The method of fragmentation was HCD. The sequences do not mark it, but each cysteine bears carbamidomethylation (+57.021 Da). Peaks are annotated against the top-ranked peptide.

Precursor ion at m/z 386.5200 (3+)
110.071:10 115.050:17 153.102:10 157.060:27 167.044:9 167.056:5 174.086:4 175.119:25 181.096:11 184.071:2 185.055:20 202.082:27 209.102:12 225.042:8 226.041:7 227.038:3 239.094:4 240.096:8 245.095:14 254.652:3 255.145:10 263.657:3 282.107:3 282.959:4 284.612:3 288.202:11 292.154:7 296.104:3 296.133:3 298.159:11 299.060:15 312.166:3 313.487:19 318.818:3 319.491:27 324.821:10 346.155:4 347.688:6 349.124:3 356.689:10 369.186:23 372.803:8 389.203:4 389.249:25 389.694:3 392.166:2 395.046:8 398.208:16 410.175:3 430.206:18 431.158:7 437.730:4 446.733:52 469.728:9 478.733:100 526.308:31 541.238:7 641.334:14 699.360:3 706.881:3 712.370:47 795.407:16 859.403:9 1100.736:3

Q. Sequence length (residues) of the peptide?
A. 10 residues.

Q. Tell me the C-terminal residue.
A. Arginine (R)

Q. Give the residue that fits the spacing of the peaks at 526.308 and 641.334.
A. The match is aspartate (D): gap 115.026, residue mass 115.027.

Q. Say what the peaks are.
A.
y(1): 175.119
y(2): 288.202
y(3): 389.249
y(4): 526.308
y(4)²⁺: 263.657
y(5): 641.334
y(6): 712.370
y(6)²⁺: 356.689
y(7): 859.403
y(7)²⁺: 430.206
y(8)²⁺: 478.733
y(8)³⁺: 319.491
b(2): 202.082
y(4)-H2O²⁺: 254.652
y(4)-NH3²⁺: 255.145
y(5)-H2O²⁺: 312.166
y(7)-CH4SO: 795.407
y(7)-CH4SO²⁺: 398.208
y(8)-CH4SO²⁺: 446.733
y(8)-H2O²⁺: 469.728
b(2)-H2O: 184.071
b(2)-NH3: 185.055
b(3)-NH3: 282.107
a(2): 174.086
PM(+15.99) internal: 245.095
PM(+15.99)AD internal: 431.158
imm H: 110.071

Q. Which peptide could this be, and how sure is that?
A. SNPM(+15.99)ADHTLR
ID confidence: 90%